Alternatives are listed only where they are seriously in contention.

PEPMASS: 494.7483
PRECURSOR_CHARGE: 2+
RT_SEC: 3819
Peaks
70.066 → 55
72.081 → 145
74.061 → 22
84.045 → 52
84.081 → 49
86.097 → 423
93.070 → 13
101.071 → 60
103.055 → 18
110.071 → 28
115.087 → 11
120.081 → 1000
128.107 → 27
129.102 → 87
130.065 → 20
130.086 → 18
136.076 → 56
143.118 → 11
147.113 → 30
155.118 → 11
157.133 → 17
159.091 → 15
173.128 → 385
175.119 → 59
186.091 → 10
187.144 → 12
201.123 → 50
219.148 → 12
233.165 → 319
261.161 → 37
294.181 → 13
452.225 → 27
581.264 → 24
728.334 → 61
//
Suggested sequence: FLFENYR - 95%
Chemical formula: C48H65N11O12
Share of listed intensity explained: 65%
Cleavages seen: 4 of 6
Source protein: Tannase and feruloyl esterase family protein (BG04_4406, A0A0B6AWL1)
Protein positions: 159-165
Protein's organism: Priestia megaterium
Residues whose order the peaks leave open: F1-L2, N5-Y6
Marked peaks:
* 84.045 = imm(E-18)
* 86.097 = imm(L/I)
* 120.081 = imm(F)
* 136.076 = imm(Y)
* 175.119 = y1
* 233.165 = a2
* 261.161 = b2
* 452.225 = y3
* 581.264 = y4
* 728.334 = y5

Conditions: Species sampled: Priestia megaterium NBRC 15308 = ATCC 14581. Sample conditions: strain: NBRC 15308 (ATCC 14581). The protease used was trypsin. MS used: Q Exactive.